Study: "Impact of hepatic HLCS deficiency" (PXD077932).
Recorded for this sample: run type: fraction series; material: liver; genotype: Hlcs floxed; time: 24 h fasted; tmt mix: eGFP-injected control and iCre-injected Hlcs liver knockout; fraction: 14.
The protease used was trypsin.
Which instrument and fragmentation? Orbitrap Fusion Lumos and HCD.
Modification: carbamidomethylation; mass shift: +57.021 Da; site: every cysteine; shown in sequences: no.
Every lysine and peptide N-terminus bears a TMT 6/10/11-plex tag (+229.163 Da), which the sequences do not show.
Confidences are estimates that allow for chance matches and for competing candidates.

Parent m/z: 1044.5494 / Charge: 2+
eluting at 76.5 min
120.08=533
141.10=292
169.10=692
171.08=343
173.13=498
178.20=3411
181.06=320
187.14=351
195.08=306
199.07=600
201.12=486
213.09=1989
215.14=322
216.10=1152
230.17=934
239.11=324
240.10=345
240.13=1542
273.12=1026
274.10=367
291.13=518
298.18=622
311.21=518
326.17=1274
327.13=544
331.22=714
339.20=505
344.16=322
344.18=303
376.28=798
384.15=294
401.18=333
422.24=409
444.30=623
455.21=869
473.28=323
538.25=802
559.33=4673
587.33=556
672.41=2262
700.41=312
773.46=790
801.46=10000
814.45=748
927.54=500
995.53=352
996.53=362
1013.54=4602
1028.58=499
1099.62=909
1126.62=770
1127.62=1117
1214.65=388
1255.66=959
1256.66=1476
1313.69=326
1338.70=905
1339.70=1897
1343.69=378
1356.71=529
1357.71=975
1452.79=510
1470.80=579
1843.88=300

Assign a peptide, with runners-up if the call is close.
TIDIEPDIETLLSQQSG (confidence 99%)

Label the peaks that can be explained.
* 291.13 = y3
* 331.22 = b1
* 444.30 = b2
* 559.33 = b3
* 672.41 = b4
* 801.46 = b5
* 1013.54 = b7
* 1126.62 = b8
* 1255.66 = b9
* 1356.71 = b10
* 273.12 = y3-H2O
* 274.10 = y3-NH3
* 401.18 = y4-H2O
* 995.53 = b7-H2O
* 1338.70 = b10-H2O
* 773.46 = a5
* 173.13 = int LS-CO
* 187.14 = int TL-CO
* 201.12 = int LS
* 213.09 = int PD
* 215.14 = int TL
* 216.10 = int SQ
* 326.17 = int PDI
* 344.16 = int SQQ
* 344.18 = int IET
* 455.21 = int DIEP
* 230.17 = tag ion
* 996.53 = b7-H2O M+1
* 1256.66 = b9 M+1

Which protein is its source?
Glutathione peroxidase 1 (Gpx1, P11352), residues 183 to 199.